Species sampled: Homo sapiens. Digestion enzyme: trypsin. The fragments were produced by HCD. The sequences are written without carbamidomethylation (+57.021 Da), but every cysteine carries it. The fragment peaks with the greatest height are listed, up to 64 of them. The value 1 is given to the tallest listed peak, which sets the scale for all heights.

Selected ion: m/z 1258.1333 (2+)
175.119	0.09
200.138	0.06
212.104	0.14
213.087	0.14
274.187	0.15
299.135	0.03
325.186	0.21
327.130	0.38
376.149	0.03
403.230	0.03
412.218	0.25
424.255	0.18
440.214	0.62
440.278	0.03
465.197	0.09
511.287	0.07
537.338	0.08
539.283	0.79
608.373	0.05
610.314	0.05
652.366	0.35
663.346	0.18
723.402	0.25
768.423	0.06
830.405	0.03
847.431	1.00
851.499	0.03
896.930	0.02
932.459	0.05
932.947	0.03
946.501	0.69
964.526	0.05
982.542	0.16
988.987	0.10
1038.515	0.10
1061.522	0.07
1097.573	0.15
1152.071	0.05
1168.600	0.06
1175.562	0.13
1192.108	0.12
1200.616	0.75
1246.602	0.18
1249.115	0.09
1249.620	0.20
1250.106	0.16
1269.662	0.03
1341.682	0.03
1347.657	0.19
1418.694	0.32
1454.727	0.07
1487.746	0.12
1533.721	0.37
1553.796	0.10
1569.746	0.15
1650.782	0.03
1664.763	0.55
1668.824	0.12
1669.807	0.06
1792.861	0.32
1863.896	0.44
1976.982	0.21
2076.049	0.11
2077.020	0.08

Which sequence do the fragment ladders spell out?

From precursor m/z 1258.1333 and charge 2+, the neutral mass comes to 2514.252 Da.

From the C-terminus, the y series, with water plus one proton (19.018) as its origin:
y1 175.119: +156.101 = R
y2 274.187: +99.068 = V
y3 403.230: +129.043 = E
y5 663.346: +260.116 = perhaps L/I + M(+15.99), or P + Y (order unknown)
y7 847.431: +184.085 = perhaps P + S (order unknown)
y8 946.501: +99.070 = V
y9 1061.522: +115.021 = D
y10 1175.562: +114.040 = N
y11 1246.602: +71.040 = A
y12 1347.657: +101.055 = T
y13 1418.694: +71.037 = A
y14 1533.721: +115.027 = D
y15 1664.763: +131.042 = M
y16 1792.861: +128.098 = K
y17 1863.896: +71.035 = A
y18 1976.982: +113.086 = L/I
y19 2076.049: +99.067 = V
MH+ minus the last y ion: 439.21 = an unassigned stretch

b series, reading in from the N-terminus, initial value a proton (1.007):
b2 213.087: +212.080 = perhaps D + P (order unknown)
b3 327.130: +114.043 = N
b4 440.214: +113.084 = L/I
b5 539.283: +99.069 = V
b6 652.366: +113.083 = L/I
b7 723.402: +71.036 = A
b8 851.499: +128.097 = K
b9 982.542: +131.043 = M
b10 1097.573: +115.031 = D
b11 1168.600: +71.027 = A
b12 1269.662: +101.062 = T
b14 1454.727: +185.065 = perhaps A + N, or G + Q (order unknown)
b15 1569.746: +115.019 = D
b16 1668.824: +99.078 = V

So far the sequence reads (212.080 Da)NLVLAKMDATANDV(184.085 Da)(260.116 Da)EVR, with masses in place of the unread parts. Read L as L or I.

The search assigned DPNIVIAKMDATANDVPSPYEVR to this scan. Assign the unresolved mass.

DP weighs 212.080, for the gap of 212.080.
PS weighs 184.085, for the gap of 184.085.
PY weighs 260.116, for the gap of 260.116.
Peptide mass: 2514.242 Da (calculated).

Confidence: 0.99
Labelled peaks: {"y1": 175.119, "internal AK": 200.138, "internal PN": 212.104, "b2": 213.087, "y2": 274.187, "a3": 299.135, "internal PNI": 325.186, "b3": 327.130, "y3": 403.230, "a4": 412.218, "internal PNIV": 424.255, "b4": 440.214, "a5": 511.287, "internal PNIVI": 537.338, "b5": 539.283, "internal PNIVIA": 608.373, "b6": 652.366, "y5": 663.346, "b7": 723.402, "y7-17": 830.405, "y7": 847.431, "b8": 851.499, "y16^2": 896.930, "y17^2": 932.459, "y8": 946.501, "b9-18": 964.526, "b9": 982.542, "y18^2": 988.987, "y19^2": 1038.515, "y9": 1061.522, "b10": 1097.573, "y21^2": 1152.071, "b11": 1168.600, "y10": 1175.562, "y22-17^2": 1192.108, "y22^2": 1200.616, "y11": 1246.602, "prec-18^2": 1249.115, "prec-17^2": 1249.620, "b12": 1269.662, "y12": 1347.657, "y13": 1418.694, "b14": 1454.727, "y14": 1533.721, "b15": 1569.746, "y15": 1664.763, "b16": 1668.824, "y16": 1792.861, "y17": 1863.896, "y18": 1976.982, "y19": 2076.049}